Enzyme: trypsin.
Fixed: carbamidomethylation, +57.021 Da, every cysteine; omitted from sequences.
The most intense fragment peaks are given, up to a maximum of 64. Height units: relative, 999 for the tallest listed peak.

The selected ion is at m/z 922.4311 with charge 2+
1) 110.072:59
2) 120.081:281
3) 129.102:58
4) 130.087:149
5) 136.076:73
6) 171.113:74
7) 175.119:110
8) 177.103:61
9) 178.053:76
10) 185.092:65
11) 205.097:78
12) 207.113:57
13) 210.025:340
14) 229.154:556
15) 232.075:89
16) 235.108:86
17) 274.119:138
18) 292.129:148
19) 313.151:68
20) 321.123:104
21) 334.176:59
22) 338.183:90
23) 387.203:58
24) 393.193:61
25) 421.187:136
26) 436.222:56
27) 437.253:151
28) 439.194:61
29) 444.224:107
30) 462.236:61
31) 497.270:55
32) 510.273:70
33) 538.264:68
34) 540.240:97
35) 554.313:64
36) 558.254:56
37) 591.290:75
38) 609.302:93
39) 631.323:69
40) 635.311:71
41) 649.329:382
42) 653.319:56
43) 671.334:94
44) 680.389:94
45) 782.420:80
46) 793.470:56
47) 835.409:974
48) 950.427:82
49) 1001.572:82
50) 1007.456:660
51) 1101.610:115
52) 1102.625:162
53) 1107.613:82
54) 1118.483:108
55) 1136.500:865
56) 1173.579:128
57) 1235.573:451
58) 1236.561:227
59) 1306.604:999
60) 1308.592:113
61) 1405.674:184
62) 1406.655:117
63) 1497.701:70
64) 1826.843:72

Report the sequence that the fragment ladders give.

Neutral precursor mass: 1842.848 Da, from m/z 922.4311 at charge 2+.

y ions read from the C-terminal end; the starting point is water plus a proton (19.018):
y1 175.119: +156.101 = R
y2 338.183: +163.064 = Y
y3 437.253: +99.070 = V
y5 649.329: +212.076 = a gap (could be D + P, in either order)
y6 835.409: +186.080 = W
y7 950.427: +115.018 = D
y8 1007.456: +57.029 = G
y9 1136.500: +129.044 = E
y10 1235.573: +99.073 = V
y11 1306.604: +71.031 = A
y12 1405.674: +99.070 = V
Beyond the last y ion, up to the whole peptide (MH+): 438.18 = unidentified residues

Starting from a proton (1.007), the b series reads from the N-terminus:
b2 205.097: +204.090 = a gap (could be F + G, in either order)
b3 292.129: +87.032 = S
b4 439.194: +147.065 = F
b5 538.264: +99.070 = V
b6 609.302: +71.038 = A

From these steps alone: (204.090 Da)SFVAVEGDW(212.076 Da)VYR.

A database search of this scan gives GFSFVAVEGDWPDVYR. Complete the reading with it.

GF weighs 204.090, for the gap of 204.090.
PD weighs 212.080, for the gap of 212.076.
Calculated mass 1842.858 Da; observed 1842.848 Da.

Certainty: highly likely
Fragment assignments:
120.08 → immonium F
136.08 → immonium Y
171.11 → int(VA)
175.12 → y1
177.10 → a2
205.10 → b2
207.11 → int(FS-28)
235.11 → int(FS)
274.12 → b3-18
292.13 → b3
334.18 → int(SFV)
338.18 → y2
421.19 → b4-18
437.25 → y3
439.19 → b4
510.27 → a5
538.26 → b5
591.29 → b6-18
609.30 → b6
631.32 → y5-18
649.33 → y5
835.41 → y6
950.43 → y7
1007.46 → y8
1118.48 → y9-18
1136.50 → y9
1235.57 → y10
1306.60 → y11
1405.67 → y12